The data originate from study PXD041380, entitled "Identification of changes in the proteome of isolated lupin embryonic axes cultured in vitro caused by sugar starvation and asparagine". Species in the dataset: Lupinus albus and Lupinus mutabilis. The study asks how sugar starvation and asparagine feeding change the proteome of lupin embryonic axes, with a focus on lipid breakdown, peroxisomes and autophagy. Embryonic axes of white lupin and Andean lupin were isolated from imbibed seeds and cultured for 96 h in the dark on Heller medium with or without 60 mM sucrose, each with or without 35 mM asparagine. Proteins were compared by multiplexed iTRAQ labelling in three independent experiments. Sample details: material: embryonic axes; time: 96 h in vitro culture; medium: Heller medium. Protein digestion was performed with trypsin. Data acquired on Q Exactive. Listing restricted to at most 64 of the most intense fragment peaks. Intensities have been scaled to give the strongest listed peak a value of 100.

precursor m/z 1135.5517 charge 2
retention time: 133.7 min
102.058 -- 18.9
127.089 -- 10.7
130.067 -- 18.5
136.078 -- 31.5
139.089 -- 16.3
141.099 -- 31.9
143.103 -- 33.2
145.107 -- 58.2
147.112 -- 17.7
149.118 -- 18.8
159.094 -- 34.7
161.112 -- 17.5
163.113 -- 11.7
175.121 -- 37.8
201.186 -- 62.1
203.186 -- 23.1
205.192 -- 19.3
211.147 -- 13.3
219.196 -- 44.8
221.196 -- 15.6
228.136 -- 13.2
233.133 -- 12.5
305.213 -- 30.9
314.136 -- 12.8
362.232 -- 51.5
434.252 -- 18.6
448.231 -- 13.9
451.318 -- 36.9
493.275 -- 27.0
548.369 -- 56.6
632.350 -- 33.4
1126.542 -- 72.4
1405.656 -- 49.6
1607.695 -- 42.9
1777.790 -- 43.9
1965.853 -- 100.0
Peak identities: 175.121 y1, 448.231 y3, 632.350 y5, 1405.656 y12, 1607.695 y14, 1777.790 y16, 362.232 b1, 493.275 b2, 1126.542 prec-H2O++, 159.094 immonium W, 305.213 whole tag
Peptide: [+304.2054]-GMGLSDEDETAVQ[+0.9840]LAWSR
Match probability: 0.65